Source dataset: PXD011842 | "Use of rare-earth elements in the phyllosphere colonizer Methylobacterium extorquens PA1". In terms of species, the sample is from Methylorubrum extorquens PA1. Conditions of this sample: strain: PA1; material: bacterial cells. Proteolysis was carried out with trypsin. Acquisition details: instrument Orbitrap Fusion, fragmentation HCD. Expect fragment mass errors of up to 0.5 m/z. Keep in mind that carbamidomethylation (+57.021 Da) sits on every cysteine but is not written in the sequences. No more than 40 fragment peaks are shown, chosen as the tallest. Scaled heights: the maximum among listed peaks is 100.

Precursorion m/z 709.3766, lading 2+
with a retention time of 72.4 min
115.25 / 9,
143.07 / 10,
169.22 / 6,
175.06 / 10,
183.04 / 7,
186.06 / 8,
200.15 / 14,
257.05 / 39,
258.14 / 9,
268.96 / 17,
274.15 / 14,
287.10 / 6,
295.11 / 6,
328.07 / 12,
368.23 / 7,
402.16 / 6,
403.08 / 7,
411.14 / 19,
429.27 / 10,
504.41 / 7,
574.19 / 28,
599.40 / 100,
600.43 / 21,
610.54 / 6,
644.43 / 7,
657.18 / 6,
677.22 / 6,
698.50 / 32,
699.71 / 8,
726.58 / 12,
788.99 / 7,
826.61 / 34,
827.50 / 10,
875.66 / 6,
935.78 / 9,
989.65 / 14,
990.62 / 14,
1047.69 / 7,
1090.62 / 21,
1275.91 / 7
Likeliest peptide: (carb)-VGGATYQVPVEVR - 90%
Protein: Small ribosomal subunit protein uS7 (rpsG, A9W4P7)
Residues the ladder does not order: P9-V10
Annotated peaks:
y(5): 599.40
b(3): 257.05
y(7): 826.61
y(6): 698.50
b(6)-18: 574.19
y(5) 13C: 600.43
y(9): 1090.62
b(5)-18: 411.14
b(2): 200.15
y(2): 274.15
y(8): 989.65
b(4): 328.07
y(1): 175.06
b(1): 143.07
y(7) 13C: 827.50
b(5): 429.27
a(1): 115.25
y(12): 1275.91
y(3): 403.08
b(2)-17: 183.04